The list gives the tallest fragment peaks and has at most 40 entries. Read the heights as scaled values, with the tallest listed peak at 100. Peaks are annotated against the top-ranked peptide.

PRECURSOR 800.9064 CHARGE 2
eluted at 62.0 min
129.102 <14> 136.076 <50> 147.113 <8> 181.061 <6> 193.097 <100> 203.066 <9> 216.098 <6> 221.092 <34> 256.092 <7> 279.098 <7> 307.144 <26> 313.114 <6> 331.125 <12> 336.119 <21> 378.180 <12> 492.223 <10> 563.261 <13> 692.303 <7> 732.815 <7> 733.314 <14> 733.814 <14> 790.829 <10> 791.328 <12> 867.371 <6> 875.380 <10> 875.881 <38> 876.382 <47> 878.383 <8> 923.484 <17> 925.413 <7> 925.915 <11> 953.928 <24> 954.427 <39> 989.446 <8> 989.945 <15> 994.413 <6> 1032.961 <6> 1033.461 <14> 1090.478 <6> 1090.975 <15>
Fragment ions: 147.113 [y1 +K] | 923.484 [y9] | 129.102 [y1-H2O] | 136.076 [Y immonium]
Peptide: LLQC[+57.0215]YPPPEDAAVK
Certainty: 0.60
Measured neutral mass: 1599.798 Da
Likely also present: GYDSAGVGLDGGNDKDWEANAC[+57.0215]K [z=3] - 221.092 [b2] | 307.144 [y2] | 336.119 [b3] | 378.180 [y3] | 492.223 [y4] | 563.261 [y5] | 692.303 [y6] | 878.383 [y7]

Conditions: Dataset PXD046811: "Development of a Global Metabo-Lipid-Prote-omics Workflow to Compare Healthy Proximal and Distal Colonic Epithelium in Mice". Source species: Mus musculus. Recorded for this sample: genotype: wild type; health: healthy. Proteolysis was carried out with trypsin. Setup: Q Exactive HF-X, HCD.